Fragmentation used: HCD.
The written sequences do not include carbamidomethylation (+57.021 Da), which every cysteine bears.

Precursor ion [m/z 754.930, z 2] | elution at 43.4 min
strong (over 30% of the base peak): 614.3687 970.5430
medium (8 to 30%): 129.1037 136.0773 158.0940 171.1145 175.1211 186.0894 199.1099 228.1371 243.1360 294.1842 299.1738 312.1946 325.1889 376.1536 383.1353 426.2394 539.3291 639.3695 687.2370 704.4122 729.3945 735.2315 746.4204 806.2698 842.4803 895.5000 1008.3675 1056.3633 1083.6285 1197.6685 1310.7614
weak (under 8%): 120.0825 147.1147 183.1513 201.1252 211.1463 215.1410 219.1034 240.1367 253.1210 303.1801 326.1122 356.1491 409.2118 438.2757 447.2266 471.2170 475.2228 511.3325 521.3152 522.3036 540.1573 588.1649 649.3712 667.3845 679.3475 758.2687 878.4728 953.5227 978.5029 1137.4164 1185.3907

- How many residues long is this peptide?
  The peptide has 13 residues.

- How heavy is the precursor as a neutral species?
  Mass (neutral) 1507.845 Da, computed as (m/z − 1.00728) × 2.

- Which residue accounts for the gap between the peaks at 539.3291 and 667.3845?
  The peaks are 128.0554 apart, matching glutamine (Q) with residue mass 128.0586.

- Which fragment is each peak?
  - 158.09: y1-17
- 171.11: a2
- 175.12: y1
- 183.15: internal PL-28
- 199.11: b2
- 211.15: internal PL
- 215.14: internal TI
- 228.14: internal LN
- 294.18: b3-18
- 303.18: y2
- 312.19: b3
- 325.19: internal PLN
- 409.21: b4-17
- 426.24: b4
- 438.28: internal PLNL
- 511.33: a5
- 521.32: b5-18
- 522.30: b5-17
- 539.33: b5
- 614.37: y5
- 649.37: b6-18
- 667.38: b6
- 704.41: y12^2
- 729.39: y6
- 746.42: parent-17^2
- 842.48: y7
- 878.47: b8-17
- 895.50: b8
- 953.52: y8-17
- 970.54: y8
- 1083.63: y9
- 1197.67: y10
- 1310.76: y11

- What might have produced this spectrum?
  TPLNLQIDPTIQR (firm)

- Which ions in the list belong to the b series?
  b2, b3, b4, b5, b6 and b8.

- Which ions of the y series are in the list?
  y1, y2, y5, y6, y7, y8, y9, y10, y11 and y12.